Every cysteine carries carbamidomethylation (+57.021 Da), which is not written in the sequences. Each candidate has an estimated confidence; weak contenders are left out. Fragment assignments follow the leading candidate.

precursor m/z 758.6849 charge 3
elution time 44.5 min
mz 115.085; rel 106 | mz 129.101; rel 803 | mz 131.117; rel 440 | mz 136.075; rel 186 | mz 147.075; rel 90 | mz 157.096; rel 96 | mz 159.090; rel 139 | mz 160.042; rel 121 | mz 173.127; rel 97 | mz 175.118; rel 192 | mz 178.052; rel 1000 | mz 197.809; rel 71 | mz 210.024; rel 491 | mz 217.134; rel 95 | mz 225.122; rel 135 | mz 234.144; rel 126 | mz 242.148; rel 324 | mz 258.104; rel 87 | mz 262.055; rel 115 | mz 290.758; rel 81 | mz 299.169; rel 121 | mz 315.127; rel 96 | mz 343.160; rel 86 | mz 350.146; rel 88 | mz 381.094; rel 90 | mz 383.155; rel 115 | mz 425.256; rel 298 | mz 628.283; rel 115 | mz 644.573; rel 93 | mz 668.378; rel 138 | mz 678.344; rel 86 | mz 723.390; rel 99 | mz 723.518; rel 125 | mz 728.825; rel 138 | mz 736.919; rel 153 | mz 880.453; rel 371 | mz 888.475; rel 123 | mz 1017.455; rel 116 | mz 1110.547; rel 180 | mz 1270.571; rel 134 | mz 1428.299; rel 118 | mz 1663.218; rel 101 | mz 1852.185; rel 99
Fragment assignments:
| m/z | ion |
|---|---|
| 136.075 | immonium Y |
| 159.090 | immonium W |
| 175.118 | y1 |
| 225.122 | b2-NH3 |
| 242.148 | b2 |
| 258.104 | int DAA |
| 299.169 | b3 |
| 343.160 | int GVDA |
| 425.256 | y3 |
| 668.378 | y5 |
| 728.825 | y11++ |
| 880.453 | y7 |
| 1110.547 | y9 |
| 1270.571 | y10 |
Call: LQGVDAAYWCETPDKN[Deamidated]HLR - 0.95
Modified residues: deamidation on N16; Calculated monoisotopic mass: 2273.0535 Da; Share of listed intensity explained: 32%; Bond coverage: 9 of 18; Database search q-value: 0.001; Protein's organism: Streptomyces coelicolor; Observed mass: 2273.033 Da; Stretches of unproven order: L1-Q2, V4-Y8, E11-T12, P13-D14, K15-N16, H17-L18

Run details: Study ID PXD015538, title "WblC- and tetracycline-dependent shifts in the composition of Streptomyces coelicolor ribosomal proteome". Sample source (organism): Streptomyces coelicolor A3(2). Sample conditions: strain: A3(2); material: 70S ribosome fraction; genotype: wild type; treatment: untreated. The enzyme used for digestion was trypsin. Setup: Q Exactive, HCD.